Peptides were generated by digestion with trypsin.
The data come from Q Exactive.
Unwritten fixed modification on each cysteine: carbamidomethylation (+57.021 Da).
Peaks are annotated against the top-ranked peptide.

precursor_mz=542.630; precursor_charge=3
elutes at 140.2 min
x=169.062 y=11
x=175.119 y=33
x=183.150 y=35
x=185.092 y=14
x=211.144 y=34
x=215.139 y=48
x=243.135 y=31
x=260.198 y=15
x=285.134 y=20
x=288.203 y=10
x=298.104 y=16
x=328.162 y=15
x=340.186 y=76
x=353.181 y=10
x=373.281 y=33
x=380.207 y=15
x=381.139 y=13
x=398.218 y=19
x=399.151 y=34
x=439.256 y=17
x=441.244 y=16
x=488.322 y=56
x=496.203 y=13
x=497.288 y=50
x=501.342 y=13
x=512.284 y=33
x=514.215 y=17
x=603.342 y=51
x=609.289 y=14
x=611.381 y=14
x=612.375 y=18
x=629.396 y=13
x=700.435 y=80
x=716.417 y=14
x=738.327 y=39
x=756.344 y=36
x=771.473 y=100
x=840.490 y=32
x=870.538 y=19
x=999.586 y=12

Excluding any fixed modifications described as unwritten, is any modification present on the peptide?
No, nothing to report.

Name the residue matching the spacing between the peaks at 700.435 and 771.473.
The difference is 71.038, which corresponds to alanine (A), residue mass 71.037.

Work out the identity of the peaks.
260.198: y2+ +IK
373.281: y3+ +L
501.342: y4+ +Q
629.396: y5+ +Q
700.435: y6+ +A
771.473: y7+ +A
870.538: y8+ +V
999.586: y9+ +E
514.215: b5+
756.344: b7+ +LE
612.375: y5-NH3+
169.062: b2-H2O+
298.104: b3-H2O+
399.151: b4-H2O+
496.203: b5-H2O+
609.289: b6-H2O+
738.327: b7-H2O+
183.150: int. PL-CO
211.144: int. PL
215.139: int. LE-CO
243.135: int. LE
328.162: int. AQQ
340.186: int. PLE
439.256: int. PLEV
441.244: int. AQQL

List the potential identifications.
EGETPLEVAAQQLIK [0.99]